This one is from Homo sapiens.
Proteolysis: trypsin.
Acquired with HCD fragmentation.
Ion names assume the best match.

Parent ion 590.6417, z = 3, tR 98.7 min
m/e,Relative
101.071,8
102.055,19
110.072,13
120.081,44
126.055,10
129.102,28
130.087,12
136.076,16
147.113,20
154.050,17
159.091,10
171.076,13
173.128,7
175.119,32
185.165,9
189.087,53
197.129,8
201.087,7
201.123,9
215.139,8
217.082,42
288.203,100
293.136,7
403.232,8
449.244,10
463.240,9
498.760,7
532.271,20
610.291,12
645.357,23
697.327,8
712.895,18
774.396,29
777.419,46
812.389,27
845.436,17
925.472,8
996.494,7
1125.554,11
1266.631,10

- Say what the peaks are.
  y1 175.119
y2 288.203
y3 403.232
y4 532.271
y5 645.357
y6 774.396
y7 845.436
y12++ 712.895
y13++ 777.419
b2 217.082
b7 812.389
b8 925.472
b8++ 463.240
b9++ 498.760
b10 1125.554
a2 189.087
int AE 201.087
imm E 102.055

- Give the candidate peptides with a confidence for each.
  SEEVRPNIAEIEDIR
Chance of being right: 0.99
Next best: -

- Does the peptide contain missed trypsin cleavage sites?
  None present.

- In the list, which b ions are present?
  b2, b7, b8, b9 and b10.

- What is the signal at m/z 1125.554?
  The ion b10 gives the peak at m/z 1125.554; it corresponds to the first 10 residues (SEEVRPNIAE), charge 1+.

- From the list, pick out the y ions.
  y1, y2, y3, y4, y5, y6, y7, y12 and y13.